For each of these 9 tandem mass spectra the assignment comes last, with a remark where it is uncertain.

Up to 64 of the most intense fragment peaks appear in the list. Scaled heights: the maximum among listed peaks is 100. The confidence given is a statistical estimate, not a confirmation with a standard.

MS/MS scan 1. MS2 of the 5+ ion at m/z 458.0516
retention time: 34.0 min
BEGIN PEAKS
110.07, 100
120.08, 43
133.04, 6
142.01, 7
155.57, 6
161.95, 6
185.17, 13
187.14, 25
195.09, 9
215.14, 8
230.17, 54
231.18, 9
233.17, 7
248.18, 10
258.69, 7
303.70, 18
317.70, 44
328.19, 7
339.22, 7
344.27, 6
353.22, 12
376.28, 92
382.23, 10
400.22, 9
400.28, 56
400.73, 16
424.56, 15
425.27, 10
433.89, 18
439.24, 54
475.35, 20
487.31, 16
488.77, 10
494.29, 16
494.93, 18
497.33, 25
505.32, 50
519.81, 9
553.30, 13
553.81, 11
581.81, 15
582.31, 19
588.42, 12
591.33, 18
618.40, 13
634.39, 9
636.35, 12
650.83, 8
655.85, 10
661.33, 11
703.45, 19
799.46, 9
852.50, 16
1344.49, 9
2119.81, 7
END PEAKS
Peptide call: no reliable match

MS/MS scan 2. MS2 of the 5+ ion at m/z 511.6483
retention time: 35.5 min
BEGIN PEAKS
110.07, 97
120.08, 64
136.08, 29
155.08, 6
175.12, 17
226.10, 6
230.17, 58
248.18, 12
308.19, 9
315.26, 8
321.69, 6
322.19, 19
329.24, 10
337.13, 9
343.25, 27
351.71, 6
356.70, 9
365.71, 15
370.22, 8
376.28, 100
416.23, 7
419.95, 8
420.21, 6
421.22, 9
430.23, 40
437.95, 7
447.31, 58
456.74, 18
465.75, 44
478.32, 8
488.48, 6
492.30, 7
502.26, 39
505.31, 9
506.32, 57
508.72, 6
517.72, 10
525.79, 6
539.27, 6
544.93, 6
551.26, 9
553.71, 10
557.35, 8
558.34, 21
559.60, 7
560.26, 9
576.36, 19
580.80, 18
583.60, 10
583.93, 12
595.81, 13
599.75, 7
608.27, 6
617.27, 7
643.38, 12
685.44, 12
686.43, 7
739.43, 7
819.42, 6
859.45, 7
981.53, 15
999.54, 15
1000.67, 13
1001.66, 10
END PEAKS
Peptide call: (tmt)-LYHSEAFTVNFGDTEEAK(tmt) and a calcium ion in place of two protons (+37.947 Da), position not fixed by the fragments
Probability: 90%
Peaks accounted for: {"y1": 376.28, "imm(H)": 110.07, "imm(F)": 120.08, "tag ion": 230.17, "y2": 447.31, "b2": 506.32, "b6²⁺": 465.75, "b5²⁺": 430.23, "imm(Y)": 136.08, "b1": 343.25, "y3-H2O": 558.34, "y3": 576.36, "b3²⁺": 322.19, "b6-H2O²⁺": 456.74, "b8-H2O²⁺": 580.80, "b4²⁺": 365.71, "b3": 643.38, "b4-H2O²⁺": 356.70, "b5-H2O²⁺": 421.22, "a1": 315.26, "a2": 478.32, "b5": 859.45, "y7²⁺": 508.72}

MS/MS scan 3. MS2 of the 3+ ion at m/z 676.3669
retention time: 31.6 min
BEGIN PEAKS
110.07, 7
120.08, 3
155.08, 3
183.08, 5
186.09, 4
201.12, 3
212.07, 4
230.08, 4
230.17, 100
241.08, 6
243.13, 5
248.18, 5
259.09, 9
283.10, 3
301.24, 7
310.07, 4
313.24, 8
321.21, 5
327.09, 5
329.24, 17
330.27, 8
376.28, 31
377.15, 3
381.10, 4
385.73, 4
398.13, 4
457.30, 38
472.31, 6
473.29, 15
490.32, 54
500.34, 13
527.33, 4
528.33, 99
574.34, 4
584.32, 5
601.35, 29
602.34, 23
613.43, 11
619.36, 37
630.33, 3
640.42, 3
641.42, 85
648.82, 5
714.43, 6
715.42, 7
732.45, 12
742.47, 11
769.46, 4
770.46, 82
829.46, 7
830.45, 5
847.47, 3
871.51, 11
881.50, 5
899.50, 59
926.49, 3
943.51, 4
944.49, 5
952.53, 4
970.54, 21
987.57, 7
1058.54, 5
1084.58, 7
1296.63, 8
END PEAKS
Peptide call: no reliable match

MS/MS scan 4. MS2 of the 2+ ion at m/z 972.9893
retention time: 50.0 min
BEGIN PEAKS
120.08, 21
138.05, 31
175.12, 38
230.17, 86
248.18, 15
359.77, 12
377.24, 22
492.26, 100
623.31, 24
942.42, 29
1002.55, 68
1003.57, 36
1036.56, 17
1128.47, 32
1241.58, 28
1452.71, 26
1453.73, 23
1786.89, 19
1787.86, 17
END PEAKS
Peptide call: (tmt)-FDMFGDGELLTQVSR selected as M+1
Probability: 99%
Peaks accounted for: {"b2": 492.26, "tag ion": 230.17, "y9": 1002.55, "y1": 175.12, "b8": 1128.47, "b6": 942.42, "b9": 1241.58, "y13": 1452.71, "b3": 623.31, "b1": 377.24, "imm(F)": 120.08}

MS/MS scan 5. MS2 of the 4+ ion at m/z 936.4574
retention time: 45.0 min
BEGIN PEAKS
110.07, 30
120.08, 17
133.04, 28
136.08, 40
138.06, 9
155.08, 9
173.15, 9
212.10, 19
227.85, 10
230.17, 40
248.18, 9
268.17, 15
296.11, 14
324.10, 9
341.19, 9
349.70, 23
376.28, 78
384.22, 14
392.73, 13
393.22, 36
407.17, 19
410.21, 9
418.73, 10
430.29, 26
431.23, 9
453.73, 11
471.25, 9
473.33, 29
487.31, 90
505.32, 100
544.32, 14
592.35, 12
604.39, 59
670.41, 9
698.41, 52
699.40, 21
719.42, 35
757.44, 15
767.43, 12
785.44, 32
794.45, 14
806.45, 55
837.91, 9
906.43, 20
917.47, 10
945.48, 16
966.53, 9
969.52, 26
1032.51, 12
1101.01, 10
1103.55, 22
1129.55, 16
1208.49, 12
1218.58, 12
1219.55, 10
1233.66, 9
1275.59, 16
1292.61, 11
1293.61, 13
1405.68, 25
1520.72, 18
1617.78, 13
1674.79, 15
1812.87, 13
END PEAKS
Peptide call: (tmt)-SLGPNSC(cam)SAN(deam)GPGLYLIHGPN(deam)LYC(cam)YSDVEK(tmt)
Probability: 98%
Peaks accounted for: {"y2": 505.32, "b3": 487.31, "y1": 376.28, "y3": 604.39, "y5": 806.45, "b5": 698.41, "imm(Y)": 136.08, "tag ion": 230.17, "y4": 719.42, "b6": 785.44, "imm(H)": 110.07, "imm(C(cam))": 133.04, "y6": 969.52, "b2": 430.29, "y9": 1405.68, "b9": 1103.55, "y13²⁺": 906.43, "int(PN)": 212.10, "int(HGPN(deam))": 407.17, "y10": 1520.72, "b7": 945.48, "y7": 1129.55, "b11": 1275.59, "y12": 1674.79, "int(LGP)": 268.17, "a6": 757.44, "int(PGLYL)": 544.32, "int(YC(cam)-CO)": 296.11, "y11": 1617.78, "y8 M+1": 1293.61, "b6-H2O": 767.43, "b8": 1032.51, "b10": 1218.58, "y8": 1292.61, "a5": 670.41, "int(YC(cam))": 324.10, "int(GP)": 155.08, "y12²⁺": 837.91, "int(PGLY)": 431.23}

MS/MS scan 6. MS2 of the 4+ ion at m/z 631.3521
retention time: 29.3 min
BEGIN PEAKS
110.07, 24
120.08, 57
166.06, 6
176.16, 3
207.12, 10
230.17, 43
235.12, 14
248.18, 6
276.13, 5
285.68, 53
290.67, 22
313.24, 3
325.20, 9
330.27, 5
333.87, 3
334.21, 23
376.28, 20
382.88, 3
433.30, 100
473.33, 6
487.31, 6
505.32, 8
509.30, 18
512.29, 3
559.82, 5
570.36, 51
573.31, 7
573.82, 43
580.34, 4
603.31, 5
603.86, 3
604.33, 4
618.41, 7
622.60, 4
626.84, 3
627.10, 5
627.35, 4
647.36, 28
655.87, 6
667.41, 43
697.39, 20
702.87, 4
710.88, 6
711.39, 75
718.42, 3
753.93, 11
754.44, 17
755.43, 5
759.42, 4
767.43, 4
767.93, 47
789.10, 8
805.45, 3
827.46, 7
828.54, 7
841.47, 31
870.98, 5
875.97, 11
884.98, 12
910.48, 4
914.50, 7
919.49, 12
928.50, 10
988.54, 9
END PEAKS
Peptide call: (tmt)-DK(succ)SK(tmt)EFQLFSSPHGK(tmt)
Probability: 85%
Peaks accounted for: {"y2": 433.30, "b7²⁺": 711.39, "imm(F)": 120.08, "y3²⁺": 285.68, "y3": 570.36, "b8²⁺": 767.93, "b5²⁺": 573.82, "y4": 667.41, "tag ion": 230.17, "y6": 841.47, "b6²⁺": 647.36, "imm(H)": 110.07, "y4²⁺": 334.21, "y1": 376.28, "b4²⁺": 509.30, "y5": 754.44, "int(PH)": 235.12, "b11-H2O²⁺": 919.49, "b10²⁺": 884.98, "b10-H2O²⁺": 875.97, "b11²⁺": 928.50, "int(PH-CO)": 207.12, "y7": 988.54, "b2": 573.31, "int(K(tmt)E)": 487.31, "precursor-NH3⁴⁺": 627.10, "int(FQ)": 276.13, "precursor-NH3⁴⁺ M+1": 627.35, "b7-NH3²⁺": 702.87, "b8-NH3²⁺": 759.42, "b8³⁺": 512.29, "precursor-H2O⁴⁺": 626.84, "b5³⁺": 382.88}

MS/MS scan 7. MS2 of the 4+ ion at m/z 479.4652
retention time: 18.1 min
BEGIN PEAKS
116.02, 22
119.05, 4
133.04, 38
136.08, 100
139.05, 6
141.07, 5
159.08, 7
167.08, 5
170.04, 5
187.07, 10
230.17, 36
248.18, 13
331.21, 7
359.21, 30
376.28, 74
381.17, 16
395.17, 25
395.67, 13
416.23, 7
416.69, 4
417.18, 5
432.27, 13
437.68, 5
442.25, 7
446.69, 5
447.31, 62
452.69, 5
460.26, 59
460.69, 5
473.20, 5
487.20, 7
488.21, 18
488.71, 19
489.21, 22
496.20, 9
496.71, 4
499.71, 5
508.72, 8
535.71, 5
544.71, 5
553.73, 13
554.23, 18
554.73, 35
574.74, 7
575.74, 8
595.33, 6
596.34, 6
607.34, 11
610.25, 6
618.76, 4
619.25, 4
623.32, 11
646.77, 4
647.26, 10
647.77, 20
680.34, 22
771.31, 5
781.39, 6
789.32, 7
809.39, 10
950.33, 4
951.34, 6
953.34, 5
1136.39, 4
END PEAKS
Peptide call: (tmt)-ETYGEMADC(cam)C(cam)AK(tmt) with a sodium ion in place of a proton (+21.982 Da) (unlocalised)
Probability: 90%
Peaks accounted for: {"imm(Y)": 136.08, "y1": 376.28, "y2": 447.31, "b2": 460.26, "imm(C(cam))": 133.04, "tag ion": 230.17, "b1": 359.21, "y6²⁺ M+2": 489.21, "b4": 680.34, "y6²⁺ M+1": 488.71, "y6²⁺": 488.21, "y7²⁺ M+1": 554.23, "y7²⁺": 553.73, "a2": 432.27, "b3": 623.32, "y3": 607.34, "int(GE)": 187.07, "b5": 809.39, "int(GE-CO)": 159.08, "a1": 331.21, "b2-H2O": 442.25, "a3": 595.33, "a5": 781.39, "y5²⁺": 452.69, "y9²⁺": 646.77}

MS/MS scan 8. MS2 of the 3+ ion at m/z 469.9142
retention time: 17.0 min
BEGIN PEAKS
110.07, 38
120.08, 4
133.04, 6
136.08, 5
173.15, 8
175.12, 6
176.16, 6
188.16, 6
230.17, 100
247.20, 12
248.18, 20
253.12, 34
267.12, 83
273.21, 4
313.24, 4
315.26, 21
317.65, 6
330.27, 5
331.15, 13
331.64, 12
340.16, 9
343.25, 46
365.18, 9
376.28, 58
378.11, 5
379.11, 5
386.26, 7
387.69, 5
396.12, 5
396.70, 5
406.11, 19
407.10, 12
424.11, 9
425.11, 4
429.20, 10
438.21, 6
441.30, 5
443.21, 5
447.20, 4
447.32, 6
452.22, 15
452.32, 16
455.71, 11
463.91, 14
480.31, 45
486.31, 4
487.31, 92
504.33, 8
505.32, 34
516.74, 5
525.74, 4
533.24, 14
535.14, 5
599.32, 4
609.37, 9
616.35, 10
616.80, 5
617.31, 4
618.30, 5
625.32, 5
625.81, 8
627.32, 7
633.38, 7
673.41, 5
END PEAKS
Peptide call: (tmt)-LHELQEK(tmt) with an iron(III) ion in place of three protons (+52.911 Da) (unlocalised)
Probability: 90%
Peaks accounted for: {"tag ion": 230.17, "y2-H2O": 487.31, "y1": 376.28, "b1": 343.25, "b2": 480.31, "imm(H)": 110.07, "y2": 505.32, "a1": 315.26, "a2": 452.32, "precursor-H2O³⁺": 463.91, "y6²⁺": 533.24, "y5-H2O²⁺": 455.71, "y3-NH3": 616.35, "y3": 633.38, "b5-H2O²⁺": 443.21, "b6²⁺": 516.74}

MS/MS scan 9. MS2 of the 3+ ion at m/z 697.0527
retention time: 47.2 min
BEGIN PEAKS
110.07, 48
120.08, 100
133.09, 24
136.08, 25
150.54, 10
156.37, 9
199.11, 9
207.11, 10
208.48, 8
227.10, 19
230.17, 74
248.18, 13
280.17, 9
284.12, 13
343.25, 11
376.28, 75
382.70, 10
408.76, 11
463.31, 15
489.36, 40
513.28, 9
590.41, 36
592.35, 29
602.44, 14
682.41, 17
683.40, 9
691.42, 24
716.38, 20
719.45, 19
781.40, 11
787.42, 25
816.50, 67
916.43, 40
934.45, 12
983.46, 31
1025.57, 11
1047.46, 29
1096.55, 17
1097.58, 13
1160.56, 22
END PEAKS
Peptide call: (tmt)-M(ox)E(-h2o)EVEAMLLPETLK(tmt)
Probability: 30%
Other contenders: (tmt)-M(ox)EE(-h2o)VEAMLLPETLK(tmt) (30%); (tmt)-M(ox)EEVE(-h2o)AMLLPETLK(tmt) (30%)
The site of the modification is ambiguous.
Peaks accounted for under the best match: {"y1": 376.28, "tag ion": 230.17, "y5": 816.50, "b6": 916.43, "y2": 489.36, "y3": 590.41, "b7": 1047.46, "b8": 1160.56, "y4": 719.45, "b8-CH4SO": 1096.55, "y5²⁺": 408.76}

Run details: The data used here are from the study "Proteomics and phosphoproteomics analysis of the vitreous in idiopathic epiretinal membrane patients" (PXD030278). The sample was sourced from Homo sapiens. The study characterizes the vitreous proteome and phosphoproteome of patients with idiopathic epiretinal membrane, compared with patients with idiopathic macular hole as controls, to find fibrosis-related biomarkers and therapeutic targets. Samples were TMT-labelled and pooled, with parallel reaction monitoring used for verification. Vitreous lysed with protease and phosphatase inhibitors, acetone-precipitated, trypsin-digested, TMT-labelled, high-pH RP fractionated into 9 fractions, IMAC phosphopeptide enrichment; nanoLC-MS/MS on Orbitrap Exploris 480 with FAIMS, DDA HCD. Conditions of this sample: material: vitreous humor. The digest was prepared with trypsin. Setup: Orbitrap Exploris 480, HCD.